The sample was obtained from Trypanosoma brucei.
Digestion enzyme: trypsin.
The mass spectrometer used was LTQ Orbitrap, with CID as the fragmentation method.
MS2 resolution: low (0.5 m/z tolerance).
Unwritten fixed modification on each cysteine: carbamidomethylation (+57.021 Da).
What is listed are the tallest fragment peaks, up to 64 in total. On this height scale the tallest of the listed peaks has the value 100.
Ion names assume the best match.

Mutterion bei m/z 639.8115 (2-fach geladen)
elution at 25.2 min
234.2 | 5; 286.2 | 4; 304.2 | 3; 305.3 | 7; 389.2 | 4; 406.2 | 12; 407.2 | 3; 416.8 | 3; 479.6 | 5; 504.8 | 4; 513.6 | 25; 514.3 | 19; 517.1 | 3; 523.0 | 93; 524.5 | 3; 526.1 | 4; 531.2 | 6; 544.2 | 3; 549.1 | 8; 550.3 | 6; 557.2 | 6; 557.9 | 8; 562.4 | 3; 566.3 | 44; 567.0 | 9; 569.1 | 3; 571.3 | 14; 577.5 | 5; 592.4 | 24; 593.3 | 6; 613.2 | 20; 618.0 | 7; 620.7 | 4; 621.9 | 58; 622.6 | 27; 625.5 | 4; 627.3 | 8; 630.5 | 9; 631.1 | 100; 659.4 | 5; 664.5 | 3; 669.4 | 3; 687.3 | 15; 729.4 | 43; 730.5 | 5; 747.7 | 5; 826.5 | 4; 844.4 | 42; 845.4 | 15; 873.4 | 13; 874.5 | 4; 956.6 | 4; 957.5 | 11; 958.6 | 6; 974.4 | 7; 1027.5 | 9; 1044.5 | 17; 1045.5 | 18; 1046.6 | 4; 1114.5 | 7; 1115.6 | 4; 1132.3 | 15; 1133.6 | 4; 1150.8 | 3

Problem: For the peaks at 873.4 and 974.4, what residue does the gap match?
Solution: It works out to 101.0, which fits threonine (T) (residue mass 101.0).

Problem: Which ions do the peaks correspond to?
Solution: 234.2 = y(2), 304.2 = b(3)-H2O, 305.3 = y(3), 389.2 = y(4)-NH3, 406.2 = y(4), 523.0 = y(9)++, 566.3 = y(10)++, 592.4 = y(5), 593.3 = y(5) isotope, 631.1 = parent-H2O++, 659.4 = a(6), 669.4 = b(6)-H2O, 687.3 = b(6), 729.4 = y(6), 730.5 = y(6) isotope, 826.5 = y(7)-H2O, 844.4 = y(7), 845.4 = y(7) isotope, 873.4 = b(7), 874.5 = b(7) isotope, 957.5 = y(8), 958.6 = y(8) isotope, 974.4 = b(8), 1027.5 = b(9)-H2O or y(9)-NH3, 1044.5 = y(9), 1045.5 = b(9), 1046.6 = b(9) isotope

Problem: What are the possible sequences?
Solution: FSSIDHWTASK
Match probability: 0.99
Alternative assignments: none in contention

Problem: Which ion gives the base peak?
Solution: m/z 631.1 is parent-H2O++: the whole peptide after loss of water.

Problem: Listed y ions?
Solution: y2, y3, y4, y5, y6, y7, y8, y9 and y10.

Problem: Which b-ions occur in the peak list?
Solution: b6, b7, b8 and b9.

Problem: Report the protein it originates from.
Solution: Calreticulin (Tb08.10K10.160, Q57YU3), residues 33 to 43; the same sequence is also encoded elsewhere (other genes: 1).